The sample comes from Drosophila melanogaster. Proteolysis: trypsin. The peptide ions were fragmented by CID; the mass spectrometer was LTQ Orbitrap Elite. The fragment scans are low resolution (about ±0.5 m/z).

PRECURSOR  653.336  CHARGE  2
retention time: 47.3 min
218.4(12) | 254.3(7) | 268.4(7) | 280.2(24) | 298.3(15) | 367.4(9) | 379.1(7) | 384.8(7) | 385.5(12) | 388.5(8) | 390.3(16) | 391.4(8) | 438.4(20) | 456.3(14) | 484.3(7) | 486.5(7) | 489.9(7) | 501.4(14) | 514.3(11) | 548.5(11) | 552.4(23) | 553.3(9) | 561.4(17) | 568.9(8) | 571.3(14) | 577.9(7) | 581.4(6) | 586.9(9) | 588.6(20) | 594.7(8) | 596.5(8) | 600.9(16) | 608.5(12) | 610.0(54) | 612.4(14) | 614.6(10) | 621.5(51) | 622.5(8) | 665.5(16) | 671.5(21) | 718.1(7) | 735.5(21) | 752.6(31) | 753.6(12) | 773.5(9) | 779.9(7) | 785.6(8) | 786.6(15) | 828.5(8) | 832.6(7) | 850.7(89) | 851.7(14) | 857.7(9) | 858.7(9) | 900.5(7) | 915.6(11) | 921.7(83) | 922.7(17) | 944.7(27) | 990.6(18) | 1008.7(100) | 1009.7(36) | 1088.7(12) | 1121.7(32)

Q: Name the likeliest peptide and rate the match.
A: SPLSADM[+15.9949]SLGLAK
Estimated confidence: 99%

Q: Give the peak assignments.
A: 218.4 -> y_2; 388.5 -> y_4; 501.4 -> y_5; 588.6 -> y_6; 735.5 -> y_7; 850.7 -> y_8; 921.7 -> y_9; 1008.7 -> y_10; 1121.7 -> y_11; 561.4 -> y_11²⁺; 610.0 -> y_12²⁺; 298.3 -> b_3; 385.5 -> b_4; 456.3 -> b_5; 571.3 -> b_6; 1088.7 -> b_11; 484.3 -> y_5-NH3; 832.6 -> y_8-H2O; 990.6 -> y_10-H2O; 280.2 -> b_3-H2O; 367.4 -> b_4-H2O; 438.4 -> b_5-H2O; 900.5 -> b_9-H2O; 851.7 -> y_8 M+1; 922.7 -> y_9 M+1; 1009.7 -> y_10 M+1

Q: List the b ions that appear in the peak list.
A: b3, b4, b5, b6 and b11.

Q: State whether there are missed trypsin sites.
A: Missed sites: 0.

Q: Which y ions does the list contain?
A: y2, y4, y5, y6, y7, y8, y9, y10, y11 and y12.